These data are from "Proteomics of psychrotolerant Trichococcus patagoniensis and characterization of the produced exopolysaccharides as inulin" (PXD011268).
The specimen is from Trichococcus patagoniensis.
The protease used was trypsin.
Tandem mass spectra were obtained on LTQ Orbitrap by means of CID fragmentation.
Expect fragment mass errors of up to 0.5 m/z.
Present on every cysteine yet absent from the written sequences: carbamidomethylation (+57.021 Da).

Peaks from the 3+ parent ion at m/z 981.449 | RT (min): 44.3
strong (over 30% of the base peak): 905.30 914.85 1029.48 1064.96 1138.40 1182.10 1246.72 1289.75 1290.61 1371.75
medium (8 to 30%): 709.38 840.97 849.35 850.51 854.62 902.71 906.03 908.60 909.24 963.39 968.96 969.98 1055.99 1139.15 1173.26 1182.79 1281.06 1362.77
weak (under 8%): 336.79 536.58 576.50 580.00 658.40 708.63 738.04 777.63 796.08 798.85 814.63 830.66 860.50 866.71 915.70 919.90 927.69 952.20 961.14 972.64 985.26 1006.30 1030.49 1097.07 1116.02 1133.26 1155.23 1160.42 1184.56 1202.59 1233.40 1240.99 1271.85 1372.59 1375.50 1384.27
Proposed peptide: SLYSESFATFESDDVYNHTDAAGFIR, probability 99%
PTMs: none; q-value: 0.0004; Protein's organism: Trichococcus patagoniensis; Order taken from the database: S1-L2, T9-F10, S12-H18, T19-D20, A21-R26
Interpreted peaks: 840.97 y15++, 850.51 y8, 854.62 y23-H2O+++, 905.30 y16++, 914.85 y24+++, 1029.48 y18++, 1055.99 y19-H2O++, 1064.96 y19++, 1138.40 y20++, 1155.23 b20++, 1173.26 y21-H2O++, 1182.10 y21++, 1246.72 y22++, 1281.06 y23-H2O++, 1289.75 y23++, 1362.77 y24-H2O++, 1371.75 y24++